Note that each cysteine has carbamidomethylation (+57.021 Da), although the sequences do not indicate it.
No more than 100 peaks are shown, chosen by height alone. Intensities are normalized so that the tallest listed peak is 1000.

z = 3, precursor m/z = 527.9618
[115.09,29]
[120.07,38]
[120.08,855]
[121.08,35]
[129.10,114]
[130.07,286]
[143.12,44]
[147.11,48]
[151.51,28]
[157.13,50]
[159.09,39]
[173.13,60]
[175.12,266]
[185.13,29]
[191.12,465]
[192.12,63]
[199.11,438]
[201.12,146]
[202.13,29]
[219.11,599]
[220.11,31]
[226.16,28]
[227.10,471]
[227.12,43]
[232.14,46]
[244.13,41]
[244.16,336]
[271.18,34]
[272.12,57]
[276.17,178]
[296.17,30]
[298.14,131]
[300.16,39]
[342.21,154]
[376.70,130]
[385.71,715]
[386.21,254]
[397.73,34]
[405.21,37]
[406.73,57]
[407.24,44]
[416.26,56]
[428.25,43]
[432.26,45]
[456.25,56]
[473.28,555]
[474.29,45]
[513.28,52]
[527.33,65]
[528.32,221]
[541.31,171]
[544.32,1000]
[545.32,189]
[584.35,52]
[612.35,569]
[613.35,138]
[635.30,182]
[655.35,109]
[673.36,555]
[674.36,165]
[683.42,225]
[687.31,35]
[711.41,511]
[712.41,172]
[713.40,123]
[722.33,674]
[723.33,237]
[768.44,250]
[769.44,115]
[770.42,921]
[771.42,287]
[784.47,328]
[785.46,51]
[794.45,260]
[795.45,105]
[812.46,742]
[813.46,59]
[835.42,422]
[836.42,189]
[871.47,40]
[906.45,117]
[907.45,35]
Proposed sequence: VGRVEAVTPEAGGALR (99%)
Modified residues: none | Chemical formula: C67H116N22O22 | Theoretical neutral mass: 1580.8635 Da | Mass error: +0.1 ppm | Matched intensity: 63% | Cleavages seen: 10 of 15 | Neutral mass: 1580.864 Da
Assignments: a2 129.10, int. AL-CO 157.13, int. VT-CO 173.13, y1 175.12, int. AL 185.13, int. TP 199.11, int. VT 201.12, int. VT 13C 202.13, int. PE 227.10, y2-NH3 271.18, b3-NH3 296.17, int. PEA 298.14, int. VEA 300.16, y3-NH3 342.21, y8-H2O^2 376.70, y8^2 385.71, y8^2 13C 386.21, b8-H2O^2 397.73, b8^2 406.73, b8^2 13C 407.24, y4 416.26, y5 473.28, y5 13C 474.29, b5 541.31, y6 544.32, y6 13C 545.32, a6 584.35, b6 612.35, b6 13C 613.35, y7-H2O 655.35, y7 673.36, y7 13C 674.36, a7 683.42, b7 711.41, b7 13C 712.41, y14^2 713.40, y8 770.42, y8 13C 771.42, a8 784.47, b8-H2O 794.45, b8-H2O 13C 795.45, b8 812.46, b8 13C 813.46, y9 871.47
Probably mixed in: FAISTEETR, 2+, precursor 527.26. Ions: b2 219.11, y2 276.17, y3 405.21, y5 635.30, y6 722.33, y7 835.42, y8 906.45

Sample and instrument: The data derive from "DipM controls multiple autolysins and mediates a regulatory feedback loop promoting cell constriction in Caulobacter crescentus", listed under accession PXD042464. The sample was prepared from Caulobacter vibrioides. Sample conditions: strain: NA1000 derivative; material: cells; extract: anti-FLAG co-immunoprecipitation after formaldehyde crosslinking. Proteins were digested with trypsin. Measured on Q Exactive Plus (HCD).